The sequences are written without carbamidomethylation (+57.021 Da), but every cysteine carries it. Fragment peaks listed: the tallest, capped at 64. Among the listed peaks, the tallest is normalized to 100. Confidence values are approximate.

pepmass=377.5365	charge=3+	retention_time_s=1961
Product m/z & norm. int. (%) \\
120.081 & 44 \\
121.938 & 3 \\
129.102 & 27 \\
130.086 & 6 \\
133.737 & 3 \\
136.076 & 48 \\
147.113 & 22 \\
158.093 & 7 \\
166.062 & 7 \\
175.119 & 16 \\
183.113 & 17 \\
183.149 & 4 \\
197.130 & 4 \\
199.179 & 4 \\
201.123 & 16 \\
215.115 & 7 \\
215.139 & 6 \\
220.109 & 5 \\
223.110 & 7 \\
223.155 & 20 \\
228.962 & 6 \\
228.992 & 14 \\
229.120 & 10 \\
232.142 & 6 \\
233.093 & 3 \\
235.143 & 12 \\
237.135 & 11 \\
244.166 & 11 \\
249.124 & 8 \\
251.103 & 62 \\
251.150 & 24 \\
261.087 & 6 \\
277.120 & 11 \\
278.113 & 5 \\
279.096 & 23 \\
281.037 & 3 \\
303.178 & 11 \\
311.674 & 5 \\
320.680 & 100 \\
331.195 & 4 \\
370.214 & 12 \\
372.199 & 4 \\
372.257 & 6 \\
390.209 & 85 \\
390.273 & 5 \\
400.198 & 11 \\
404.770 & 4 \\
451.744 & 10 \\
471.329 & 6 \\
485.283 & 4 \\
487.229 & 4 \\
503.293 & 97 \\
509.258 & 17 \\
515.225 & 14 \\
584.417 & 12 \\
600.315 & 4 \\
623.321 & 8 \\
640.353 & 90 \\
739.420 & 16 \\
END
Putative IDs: {"LDYVHLSAGR": "99%"}
Specificity: one end was not made by the enzyme
Annotated peaks: 136.08: immonium Y, 158.09: y1-NH3, 175.12: y1, 201.12: a2, 215.12: y2-NH3, 223.16: int(HL-CO), 229.12: b2, 232.14: y2, 237.14: int(VH), 251.10: int(DY-CO), 251.15: int(HL), 279.10: int(DY), 303.18: y3, 311.67: y6-H2O++, 320.68: y6++, 370.21: y7++, 372.20: y4-H2O, 390.21: y4, 400.20: int(YVH), 451.74: y8++, 485.28: y5-H2O, 503.29: y5, 509.26: y9++, 515.23: int(DYVH), 623.32: y6-NH3, 640.35: y6, 739.42: y7

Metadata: Recorded for this sample: organism: Metallosphaera javensis; material: whole cells; treatment: none (host monoculture). Enzymatic digestion was performed using trypsin. Instrument = Orbitrap Exploris 480; fragmentation = HCD.